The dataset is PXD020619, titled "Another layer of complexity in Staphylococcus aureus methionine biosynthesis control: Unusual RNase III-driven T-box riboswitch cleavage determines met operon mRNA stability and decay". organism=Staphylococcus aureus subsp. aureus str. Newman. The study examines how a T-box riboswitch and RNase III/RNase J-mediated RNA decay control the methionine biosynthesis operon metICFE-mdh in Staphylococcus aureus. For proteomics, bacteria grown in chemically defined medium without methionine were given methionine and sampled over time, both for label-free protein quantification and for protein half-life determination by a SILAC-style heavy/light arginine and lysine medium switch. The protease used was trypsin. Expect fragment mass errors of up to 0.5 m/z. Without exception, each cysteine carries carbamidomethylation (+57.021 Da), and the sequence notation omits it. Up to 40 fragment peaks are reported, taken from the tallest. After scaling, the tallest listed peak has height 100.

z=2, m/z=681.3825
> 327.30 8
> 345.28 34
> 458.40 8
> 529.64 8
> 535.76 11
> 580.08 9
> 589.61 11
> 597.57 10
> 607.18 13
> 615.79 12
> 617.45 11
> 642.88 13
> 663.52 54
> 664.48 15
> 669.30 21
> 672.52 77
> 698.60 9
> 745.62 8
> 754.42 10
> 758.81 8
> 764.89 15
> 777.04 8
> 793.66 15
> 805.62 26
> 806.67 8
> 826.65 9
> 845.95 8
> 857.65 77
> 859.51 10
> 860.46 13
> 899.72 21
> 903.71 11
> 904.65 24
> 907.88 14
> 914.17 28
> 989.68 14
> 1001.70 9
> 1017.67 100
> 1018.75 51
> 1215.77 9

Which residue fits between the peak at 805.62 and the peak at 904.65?
Here the gap is 99.03, a match for valine (V) with its residue mass of 99.07.

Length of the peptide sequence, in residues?
Length: 11 residues.

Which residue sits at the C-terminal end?
K = lysine.

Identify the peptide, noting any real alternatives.
1. WIYRGEVLPTK | 99%

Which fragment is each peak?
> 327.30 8 [y3-H2O]
> 345.28 34 [y3]
> 458.40 8 [y4]
> 529.64 8 [?]
> 535.76 11 [?]
> 580.08 9 [?]
> 589.61 11 [?]
> 597.57 10 [?]
> 607.18 13 [?]
> 615.79 12 [?]
> 617.45 11 [?]
> 642.88 13 [?]
> 663.52 54 [?]
> 664.48 15 [?]
> 669.30 21 [?]
> 672.52 77 [precursor-H2O 2+]
> 698.60 9 [?]
> 745.62 8 [?]
> 754.42 10 [?]
> 758.81 8 [?]
> 764.89 15 [?]
> 777.04 8 [?]
> 793.66 15 [?]
> 805.62 26 [b6]
> 806.67 8 [b6 isotope]
> 826.65 9 [?]
> 845.95 8 [?]
> 857.65 77 [?]
> 859.51 10 [?]
> 860.46 13 [?]
> 899.72 21 [y8]
> 903.71 11 [?]
> 904.65 24 [b7]
> 907.88 14 [?]
> 914.17 28 [?]
> 989.68 14 [a8]
> 1001.70 9 [?]
> 1017.67 100 [b8]
> 1018.75 51 [b8 isotope]
> 1215.77 9 [b10]